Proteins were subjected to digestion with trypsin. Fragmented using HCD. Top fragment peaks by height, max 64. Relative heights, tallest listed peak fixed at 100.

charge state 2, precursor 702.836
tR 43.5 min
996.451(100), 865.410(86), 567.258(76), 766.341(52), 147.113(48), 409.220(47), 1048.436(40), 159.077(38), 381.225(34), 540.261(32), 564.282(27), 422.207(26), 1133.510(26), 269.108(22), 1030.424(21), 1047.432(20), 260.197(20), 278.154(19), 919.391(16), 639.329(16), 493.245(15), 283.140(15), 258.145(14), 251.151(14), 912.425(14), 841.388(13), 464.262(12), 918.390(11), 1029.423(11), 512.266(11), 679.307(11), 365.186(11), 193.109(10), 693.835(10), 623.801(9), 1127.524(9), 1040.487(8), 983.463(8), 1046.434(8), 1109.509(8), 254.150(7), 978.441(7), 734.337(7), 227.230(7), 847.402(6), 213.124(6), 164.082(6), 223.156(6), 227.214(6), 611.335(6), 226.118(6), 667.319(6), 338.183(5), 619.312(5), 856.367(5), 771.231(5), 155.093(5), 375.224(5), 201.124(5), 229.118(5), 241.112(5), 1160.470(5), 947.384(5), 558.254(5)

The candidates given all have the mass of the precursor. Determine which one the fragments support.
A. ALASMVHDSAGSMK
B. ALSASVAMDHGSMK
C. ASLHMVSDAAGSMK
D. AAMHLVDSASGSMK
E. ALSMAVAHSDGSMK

C = ASLHMVSDAAGSMK. Matched fragment ions of the b and y series: 10 for A, 10 for B, 23 for C, 8 for D and 10 for E.

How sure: 99%
Fragment assignments: 996.451 = y10, 865.410 = y9, 567.258 = y11²⁺, 766.341 = y8, 147.113 = y1, 409.220 = b4, 159.077 = b2, 381.225 = a4, 540.261 = b5, 564.282 = y6, 422.207 = y4, 1133.510 = y11, 269.108 = internal HM, 278.154 = y2, 639.329 = b6, 493.245 = y5, 251.151 = internal LH, 912.425 = b9, 841.388 = b8, 512.266 = a5, 679.307 = y7, 365.186 = y3, 693.835 = precursor-H2O²⁺, 623.801 = y12²⁺, 1127.524 = b12, 1040.487 = b11, 983.463 = b10, 1109.509 = b12-H2O, 254.150 = b3-H2O, 978.441 = y10-H2O, 847.402 = y9-H2O, 223.156 = internal LH-CO, 611.335 = a6, 667.319 = y13²⁺, 338.183 = internal SLH, 201.124 = internal SL, 241.112 = internal HM-CO, 558.254 = y11-H2O²⁺